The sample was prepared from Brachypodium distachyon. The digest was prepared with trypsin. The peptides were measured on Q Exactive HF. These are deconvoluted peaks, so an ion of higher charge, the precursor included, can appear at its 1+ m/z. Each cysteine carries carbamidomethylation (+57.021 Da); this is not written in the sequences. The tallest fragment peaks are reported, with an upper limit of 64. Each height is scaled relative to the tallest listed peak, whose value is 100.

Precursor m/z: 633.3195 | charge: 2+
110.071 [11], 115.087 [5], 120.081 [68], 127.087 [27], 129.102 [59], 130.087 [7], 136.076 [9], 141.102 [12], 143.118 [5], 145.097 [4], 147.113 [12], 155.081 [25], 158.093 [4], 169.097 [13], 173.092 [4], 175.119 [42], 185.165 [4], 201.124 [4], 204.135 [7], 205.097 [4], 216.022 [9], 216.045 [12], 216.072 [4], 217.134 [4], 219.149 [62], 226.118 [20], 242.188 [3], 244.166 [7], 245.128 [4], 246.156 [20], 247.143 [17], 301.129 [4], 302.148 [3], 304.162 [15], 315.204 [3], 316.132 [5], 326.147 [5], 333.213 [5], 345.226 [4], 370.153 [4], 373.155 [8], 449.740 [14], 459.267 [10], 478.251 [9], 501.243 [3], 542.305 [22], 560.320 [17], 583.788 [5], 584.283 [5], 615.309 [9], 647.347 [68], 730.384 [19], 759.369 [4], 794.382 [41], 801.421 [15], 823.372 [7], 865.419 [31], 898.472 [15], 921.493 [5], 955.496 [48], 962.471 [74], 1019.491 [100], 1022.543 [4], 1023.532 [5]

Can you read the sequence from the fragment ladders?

Since the precursor at m/z 633.3195 has charge 2+, its neutral mass is 1264.624 Da.

From a start of water plus a proton (19.018), the y ions read from the C-terminal end:
y1 175.119: +156.101 = R
y2 246.156: +71.037 = A
y3 345.226: +99.070 = V
y4 459.267: +114.041 = N
y5 560.320: +101.053 = T
y6 647.347: +87.027 = S
y7 794.382: +147.035 = M(+15.99)
y8 865.419: +71.037 = A
y9 962.471: +97.052 = P
y10 1019.491: +57.020 = G
Interval from the last y ion to the full peptide (MH+): 246.14 = a gap that fits F + V (order open)

b series, N-terminal end first, starting from the mass of a proton (1.007):
b2 247.143: +246.136 = a gap that fits F + V (order open)
b3 304.162: +57.019 = G

Sequence with mass gaps: [246.136]GPAM[Oxidation]STNVAR.

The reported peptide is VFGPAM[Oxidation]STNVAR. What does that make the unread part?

- VF: calculated 246.137, observed 246.136
The peptide's calculated mass is 1264.623 Da.

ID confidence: 0.99
What each peak is: 175.119 = y1, 246.156 = y2, 345.226 = y3, 459.267 = y4, 560.320 = y5, 647.347 = y6, 794.382 = y7, 865.419 = y8, 962.471 = y9, 1019.491 = y10, 583.788 = y11^2, 247.143 = b2, 304.162 = b3, 158.093 = y1-NH3, 542.305 = y5-H2O, 730.384 = y7-CH4SO, 801.421 = y8-CH4SO, 898.472 = y9-CH4SO, 955.496 = y10-CH4SO, 501.243 = y10-H2O^2, 219.149 = a2, 127.087 = GP-CO internal, 141.102 = PA-CO internal, 155.081 = GP internal, 169.097 = PA internal, 205.097 = FG internal, 226.118 = GPA internal, 302.148 = FGP internal, 316.132 = PAM[Oxidation] internal, 373.155 = GPAM[Oxidation] internal, 120.081 = immonium F